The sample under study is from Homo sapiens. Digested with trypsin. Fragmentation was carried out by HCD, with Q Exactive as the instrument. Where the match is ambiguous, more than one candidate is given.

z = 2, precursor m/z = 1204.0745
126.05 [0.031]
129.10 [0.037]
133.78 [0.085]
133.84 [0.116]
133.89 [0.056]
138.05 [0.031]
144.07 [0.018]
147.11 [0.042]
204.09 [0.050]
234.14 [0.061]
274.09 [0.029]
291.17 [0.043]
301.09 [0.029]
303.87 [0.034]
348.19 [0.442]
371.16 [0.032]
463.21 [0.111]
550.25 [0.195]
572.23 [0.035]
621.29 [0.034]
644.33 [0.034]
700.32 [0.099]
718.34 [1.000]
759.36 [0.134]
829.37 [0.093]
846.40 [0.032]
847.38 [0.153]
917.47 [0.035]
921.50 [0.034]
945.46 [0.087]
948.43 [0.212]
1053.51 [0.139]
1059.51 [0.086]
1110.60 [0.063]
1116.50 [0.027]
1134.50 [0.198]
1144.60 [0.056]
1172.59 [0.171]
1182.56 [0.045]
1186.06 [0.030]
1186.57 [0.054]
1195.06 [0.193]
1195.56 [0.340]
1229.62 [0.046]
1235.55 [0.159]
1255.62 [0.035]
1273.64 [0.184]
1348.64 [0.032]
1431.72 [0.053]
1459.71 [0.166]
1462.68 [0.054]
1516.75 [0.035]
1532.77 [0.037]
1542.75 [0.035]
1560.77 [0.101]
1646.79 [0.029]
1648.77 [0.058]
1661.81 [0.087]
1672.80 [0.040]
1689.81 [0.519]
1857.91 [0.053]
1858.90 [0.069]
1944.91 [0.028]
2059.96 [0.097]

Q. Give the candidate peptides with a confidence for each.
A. VSDVSRDSVNLTWTEPASDGGSK [0.98]

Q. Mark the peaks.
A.
* 718.34 = y8
* 1689.81 = b15
* 348.19 = y4
* 1195.56 = prec-17^2+
* 948.43 = y10
* 1134.50 = y11
* 550.25 = y6
* 1195.06 = prec-18^2+
* 1273.64 = b12
* 1172.59 = b11
* 1459.71 = b13
* 1235.55 = y12
* 847.38 = y9
* 1053.51 = y20^2+
* 759.36 = b7
* 463.21 = y5
* 1560.77 = b14
* 700.32 = y8-18
* 2059.96 = b19
* 829.37 = b8-17
* 1661.81 = a15
* 945.46 = b9
* 1059.51 = b10
* 234.14 = y2
* 1648.77 = y16
* 1144.60 = a11
* 1462.68 = y14
* 1857.91 = b17
* 1431.72 = a13
* 291.17 = y3
* 147.11 = y1
* 1532.77 = a14
* 129.10 = y1-18
* 1255.62 = b12-18
* 1542.75 = b14-18
* 917.47 = a9
* 621.29 = y7
* 644.33 = b6
* 846.40 = b8
* 1348.64 = y13
* 371.16 = internal-PASD
* 1944.91 = b18
* 1116.50 = y11-18

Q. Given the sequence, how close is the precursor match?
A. The calculated value is m/z 1204.0722, and the resulting error is +1.9 ppm.

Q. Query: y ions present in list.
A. y1, y2, y3, y4, y5, y6, y7, y8, y9, y10, y11, y12, y13, y14, y16 and y20.